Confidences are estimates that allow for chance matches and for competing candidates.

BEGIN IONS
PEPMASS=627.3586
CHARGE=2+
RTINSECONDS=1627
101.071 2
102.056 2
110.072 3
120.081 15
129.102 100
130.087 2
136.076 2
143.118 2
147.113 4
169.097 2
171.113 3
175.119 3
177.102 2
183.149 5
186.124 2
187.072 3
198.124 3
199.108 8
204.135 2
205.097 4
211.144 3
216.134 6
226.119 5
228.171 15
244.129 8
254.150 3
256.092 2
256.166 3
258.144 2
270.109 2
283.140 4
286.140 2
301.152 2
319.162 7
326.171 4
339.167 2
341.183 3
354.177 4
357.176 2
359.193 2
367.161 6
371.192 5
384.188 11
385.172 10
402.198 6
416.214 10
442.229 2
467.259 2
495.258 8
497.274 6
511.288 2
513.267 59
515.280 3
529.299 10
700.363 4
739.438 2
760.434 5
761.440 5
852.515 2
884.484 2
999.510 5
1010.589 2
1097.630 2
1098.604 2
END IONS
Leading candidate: (cam)-VSGTLILPPGDK
Posterior probability: 90%
Other contenders: none found
Modified residues: carbamidomethylation on the N-terminus
Chemical formula: C56H96N14O18
Monoisotopic mass: 1252.7027 Da
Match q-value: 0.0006
Neutral mass: 1252.703 Da
Fragment assignments: 147.113: y1, 319.162: y3, 416.214: y4, 513.267: y5, 739.438: y7, 852.515: y8, 1010.589: y10, 1097.630: y11, 244.129: b2, 301.152: b3, 402.198: b4, 515.280: b5, 130.087: y1-NH3, 495.258: y5-H2O, 226.119: b2-H2O, 283.140: b3-H2O, 384.188: b4-H2O, 497.274: b5-H2O, 129.102: a1, 216.134: a2, 183.149: internal-LP-CO, 211.144: internal-LP, 270.109: internal-PGD, 359.193: internal-SGTL, 367.161: internal-PPGD

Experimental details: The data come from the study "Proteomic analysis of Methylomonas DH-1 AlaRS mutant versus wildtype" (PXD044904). Material from Methylomonas sp. was analysed. The sample: strain: DH-1; material: cells; medium: nitrate mineral salts medium with 20% methane. Cleaved with trypsin. Instrument = Q Exactive Plus; fragmentation = HCD.